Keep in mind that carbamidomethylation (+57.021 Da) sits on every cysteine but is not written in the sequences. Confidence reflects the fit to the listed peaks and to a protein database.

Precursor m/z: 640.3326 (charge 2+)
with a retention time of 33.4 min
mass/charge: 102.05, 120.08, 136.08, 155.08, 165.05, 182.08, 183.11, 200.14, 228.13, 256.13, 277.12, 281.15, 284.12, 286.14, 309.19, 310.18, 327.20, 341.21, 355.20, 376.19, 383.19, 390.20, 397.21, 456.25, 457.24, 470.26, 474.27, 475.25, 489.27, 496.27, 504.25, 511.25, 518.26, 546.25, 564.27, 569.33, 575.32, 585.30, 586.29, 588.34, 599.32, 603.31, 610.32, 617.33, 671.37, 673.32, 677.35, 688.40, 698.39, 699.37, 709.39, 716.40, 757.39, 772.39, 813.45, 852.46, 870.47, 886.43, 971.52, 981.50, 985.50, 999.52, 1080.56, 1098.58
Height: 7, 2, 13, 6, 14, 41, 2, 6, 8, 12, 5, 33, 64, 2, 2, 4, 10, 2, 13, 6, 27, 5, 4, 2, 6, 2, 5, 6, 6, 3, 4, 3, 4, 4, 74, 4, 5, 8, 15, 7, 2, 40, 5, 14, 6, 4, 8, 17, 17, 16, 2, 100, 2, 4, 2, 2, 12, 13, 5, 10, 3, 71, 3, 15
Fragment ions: 102.05 is E immonium; 120.08 is F immonium; 136.08 is Y immonium; 155.08 is int(PG); 182.08 is y1+; 200.14 is a2+; 228.13 is b2+; 281.15 is y2+; 284.12 is int(PGE); 286.14 is int(GEV); 309.19 is b3-H2O+; 310.18 is b3-NH3+; 327.20 is b3+; 376.19 is int(VFE); 383.19 is int(PGEV); 390.20 is int(FEI); 397.21 is int(EIPG); 457.24 is b4-NH3+; 474.27 is b4+; 475.25 is int(VVFE); 489.27 is int(VFEI); 546.25 is y5-H2O+; 564.27 is y5+; 575.32 is a5+; 585.30 is b5-H2O+; 586.29 is b5-NH3+; 603.31 is b5+; 677.35 is y6+; 688.40 is a6+; 698.39 is b6-H2O+; 699.37 is b6-NH3+; 716.40 is b6+; 813.45 is b7+; 852.46 is b8-H2O+; 870.47 is b8+; 971.52 is a9+; 981.50 is b9-H2O+; 999.52 is b9+; 1080.56 is b10-H2O+; 1098.58 is b10+
First choice: QVVFEIPGEVY (confidence 0.99)
PTMs: none
Monoisotopic mass: 1278.6496 Da
Backbone bonds with an ion: 9 of 10
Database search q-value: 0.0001
Precursor neutral mass: 1278.651 Da
Residues whose order the peaks leave open: Q1-V2

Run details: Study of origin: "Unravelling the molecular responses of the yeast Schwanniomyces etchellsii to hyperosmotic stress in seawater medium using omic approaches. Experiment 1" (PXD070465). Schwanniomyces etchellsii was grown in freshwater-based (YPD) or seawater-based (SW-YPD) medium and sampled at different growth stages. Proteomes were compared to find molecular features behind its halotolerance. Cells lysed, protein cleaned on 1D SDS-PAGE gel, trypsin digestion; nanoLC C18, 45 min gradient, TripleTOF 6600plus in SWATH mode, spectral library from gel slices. The sample: organism: Schwanniomyces etchellsii; strain: CECT 11406; material: yeast cells. The enzyme used for digestion was trypsin. Instrument | TripleTOF 6600+.